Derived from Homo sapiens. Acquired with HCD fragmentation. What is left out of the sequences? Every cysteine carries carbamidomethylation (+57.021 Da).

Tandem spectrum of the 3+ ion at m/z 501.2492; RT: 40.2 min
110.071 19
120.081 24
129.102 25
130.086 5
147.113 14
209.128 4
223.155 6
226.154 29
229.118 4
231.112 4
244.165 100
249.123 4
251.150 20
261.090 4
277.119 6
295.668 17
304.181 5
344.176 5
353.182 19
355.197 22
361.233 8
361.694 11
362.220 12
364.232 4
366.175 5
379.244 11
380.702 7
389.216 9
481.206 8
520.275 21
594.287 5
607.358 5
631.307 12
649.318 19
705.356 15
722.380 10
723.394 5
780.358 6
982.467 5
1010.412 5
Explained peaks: 147.11 -> y1 +K, 244.17 -> y2 +P, 520.28 -> y4 +FE, 649.32 -> y5 +E, 780.36 -> y6 +M, 1010.41 -> y8 +DD, 379.24 -> b3 +KLH, 607.36 -> b5 +ID, 304.18 -> b5++, 722.38 -> b6 +D, 361.69 -> b6++, 982.47 -> b8 +ME, 129.10 -> y1-H2O, 130.09 -> y1-NH3, 226.15 -> y2-H2O, 355.20 -> y3-H2O, 631.31 -> y5-H2O, 361.23 -> b3-H2O, 362.22 -> b3-NH3, 295.67 -> b5-NH3++, 705.36 -> b6-NH3, 353.18 -> b6-NH3++, 223.16 -> internal LH-CO, 229.12 -> internal ID, 249.12 -> internal EF-CO, 251.15 -> internal LH, 261.09 -> internal ME, 277.12 -> internal EF, 364.23 -> internal LHI, 366.18 -> internal HID, 481.21 -> internal HIDD, 110.07 -> Imm-H, 120.08 -> Imm-F
Sequence: KLHIDDMEFEPK
Confidence: near certain
Could also be: none in contention
Share of listed intensity explained: 92%; Protein: Vascular cell adhesion protein 1 (VCAM1, P19320); Protein's organism: Homo sapiens; Order not fixed by the main ion series: K1-H3, F9-E10